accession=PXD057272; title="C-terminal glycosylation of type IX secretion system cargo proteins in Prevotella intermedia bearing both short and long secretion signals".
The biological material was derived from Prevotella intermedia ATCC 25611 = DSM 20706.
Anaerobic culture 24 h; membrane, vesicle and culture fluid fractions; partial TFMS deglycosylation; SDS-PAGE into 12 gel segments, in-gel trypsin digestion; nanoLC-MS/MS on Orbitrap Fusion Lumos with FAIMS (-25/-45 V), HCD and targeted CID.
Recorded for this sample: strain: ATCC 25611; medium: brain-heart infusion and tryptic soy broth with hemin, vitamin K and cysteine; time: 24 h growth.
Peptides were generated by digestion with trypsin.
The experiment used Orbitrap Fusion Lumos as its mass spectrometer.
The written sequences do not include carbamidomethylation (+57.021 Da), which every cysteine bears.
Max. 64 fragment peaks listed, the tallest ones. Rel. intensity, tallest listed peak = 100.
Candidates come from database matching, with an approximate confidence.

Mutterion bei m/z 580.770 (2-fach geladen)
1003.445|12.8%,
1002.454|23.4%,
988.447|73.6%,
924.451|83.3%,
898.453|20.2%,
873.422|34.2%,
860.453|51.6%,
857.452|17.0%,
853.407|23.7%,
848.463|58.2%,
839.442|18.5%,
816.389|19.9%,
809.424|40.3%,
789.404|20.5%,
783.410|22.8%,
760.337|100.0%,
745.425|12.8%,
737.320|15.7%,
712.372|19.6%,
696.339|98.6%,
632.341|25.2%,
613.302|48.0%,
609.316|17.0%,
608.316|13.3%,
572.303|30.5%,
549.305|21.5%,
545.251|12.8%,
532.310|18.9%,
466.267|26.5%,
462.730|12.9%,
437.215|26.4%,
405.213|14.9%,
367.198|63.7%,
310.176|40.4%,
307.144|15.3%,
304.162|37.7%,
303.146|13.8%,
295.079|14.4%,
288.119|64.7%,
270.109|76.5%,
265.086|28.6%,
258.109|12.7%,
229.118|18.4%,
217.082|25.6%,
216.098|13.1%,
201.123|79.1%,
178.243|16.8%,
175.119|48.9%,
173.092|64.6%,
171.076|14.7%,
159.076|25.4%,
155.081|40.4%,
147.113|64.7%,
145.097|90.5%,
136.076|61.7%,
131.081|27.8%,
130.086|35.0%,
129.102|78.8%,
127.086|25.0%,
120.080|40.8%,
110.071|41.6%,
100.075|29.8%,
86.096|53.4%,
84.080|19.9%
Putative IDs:
* ATDIM[Oxidation]M[Oxidation]VGYK (confidence 99%)
Mods: oxidation on M5 and oxidation on M6; Calculated mass: 1159.5253 Da; Explained intensity: 63%; Bonds covered: 9 of 9; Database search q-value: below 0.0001; Neutral mass: 1159.525 Da; Order not fixed by the main ion series: none
Marked peaks: 147.113 (y1), 310.176 (y2), 367.198 (y3), 466.267 (y4), 613.302 (y5), 760.337 (y6), 873.422 (y7), 437.215 (y7++), 988.447 (y8), 545.251 (y9++), 173.092 (b2), 288.119 (b3), 129.102 (y1-H2O), 130.086 (y1-NH3), 549.305 (y5-CH4SO), 696.339 (y6-CH4SO), 809.424 (y7-CH4SO), 405.213 (y7-CH4SO++), 924.451 (y8-CH4SO), 155.081 (b2-H2O), 270.109 (b3-H2O), 145.097 (a2), 201.123 (internal DI-CO), 217.082 (internal TD), 229.118 (internal DI), 295.079 (internal M[Oxidation]M[Oxidation]), 84.080 (immonium K-NH3), 86.096 (immonium L/I), 136.076 (immonium Y)